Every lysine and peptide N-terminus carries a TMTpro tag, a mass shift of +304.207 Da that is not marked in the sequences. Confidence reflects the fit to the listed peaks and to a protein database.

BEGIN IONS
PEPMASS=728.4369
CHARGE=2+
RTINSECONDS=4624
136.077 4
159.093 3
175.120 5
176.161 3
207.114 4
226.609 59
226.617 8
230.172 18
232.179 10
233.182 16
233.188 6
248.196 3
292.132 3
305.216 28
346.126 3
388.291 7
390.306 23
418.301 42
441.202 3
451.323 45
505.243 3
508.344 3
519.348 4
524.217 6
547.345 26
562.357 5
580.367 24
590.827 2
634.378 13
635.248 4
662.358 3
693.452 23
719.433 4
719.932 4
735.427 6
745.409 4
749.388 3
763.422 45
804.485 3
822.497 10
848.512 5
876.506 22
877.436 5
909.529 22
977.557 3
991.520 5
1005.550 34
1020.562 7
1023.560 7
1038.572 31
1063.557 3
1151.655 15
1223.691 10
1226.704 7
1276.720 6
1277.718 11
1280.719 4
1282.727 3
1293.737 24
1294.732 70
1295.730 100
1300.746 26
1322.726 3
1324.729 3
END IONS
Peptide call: IESELEK, moderate; LESEIEK, very weak; LESELEK, very weak
Fragment assignments for the leading candidate: 451.323 y1 | 763.422 b4 | 418.301 b1 | 1005.550 b6 | 1038.572 y6 | 305.216 whole tag | 547.345 b2 | 580.367 y2 | 390.306 a1 | 693.452 y3 | 909.529 y5 | 876.506 b5 | 634.378 b3 | 822.497 y4 | 1020.562 y6-H2O | 735.427 a4 | 848.512 a5 | 562.357 y2-H2O | 719.932 precursor-H2O++ M+1 | 719.433 precursor-H2O++ | 745.409 b4-H2O | 519.348 a2 | 977.557 a6 | 346.126 int(ESE) | 804.485 y4-H2O

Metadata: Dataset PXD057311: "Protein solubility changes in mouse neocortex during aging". The sample analysed here came from Mus musculus. Sample details: run type: fraction series; material: neocortex; fraction: basic pH fraction 54. Digestion was done with trypsin. The measurements used Orbitrap Exploris 480 as the mass spectrometer and HCD for fragmentation.